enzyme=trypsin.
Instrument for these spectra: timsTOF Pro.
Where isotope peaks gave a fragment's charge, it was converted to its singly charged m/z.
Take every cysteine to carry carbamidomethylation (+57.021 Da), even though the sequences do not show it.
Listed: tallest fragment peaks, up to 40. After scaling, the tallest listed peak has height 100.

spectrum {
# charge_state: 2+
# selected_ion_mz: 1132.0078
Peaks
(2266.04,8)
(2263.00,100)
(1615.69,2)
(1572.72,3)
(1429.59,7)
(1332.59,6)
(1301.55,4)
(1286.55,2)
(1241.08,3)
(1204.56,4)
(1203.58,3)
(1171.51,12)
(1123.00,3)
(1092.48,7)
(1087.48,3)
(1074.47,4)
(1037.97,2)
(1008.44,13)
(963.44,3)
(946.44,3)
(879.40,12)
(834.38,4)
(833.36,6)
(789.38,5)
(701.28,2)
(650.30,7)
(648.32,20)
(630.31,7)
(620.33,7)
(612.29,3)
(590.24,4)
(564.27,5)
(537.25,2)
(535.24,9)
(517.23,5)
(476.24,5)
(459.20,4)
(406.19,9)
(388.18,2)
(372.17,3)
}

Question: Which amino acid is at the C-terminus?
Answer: Lysine, i.e. K.

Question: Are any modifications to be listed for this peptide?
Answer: None to report.

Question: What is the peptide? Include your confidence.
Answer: ELYELWEEYETQSSEEAK, 99%

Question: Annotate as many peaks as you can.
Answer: b5 = 648.32 | y9 = 1008.44 | y10 = 1171.51 | y8 = 879.40 | b3 = 406.19 | b4 = 535.24 | b5-H2O = 630.31 | y6 = 650.30 | a5 = 620.33 | b8 = 1092.48 | y12 = 1429.59 | b4-H2O = 517.23 | y4 = 476.24 | b8-H2O = 1074.47 | b7 = 963.44 | precursor-H2O^2+ = 1123.00 | b3-H2O = 388.18 | y13 = 1615.69

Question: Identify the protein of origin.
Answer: 5'-deoxynucleotidase HDDC2 (Hddc2, Q3SXD3), residues 115 to 132.

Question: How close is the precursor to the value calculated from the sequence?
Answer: From the calculated m/z, 1131.9999, an error of +7.0 ppm follows.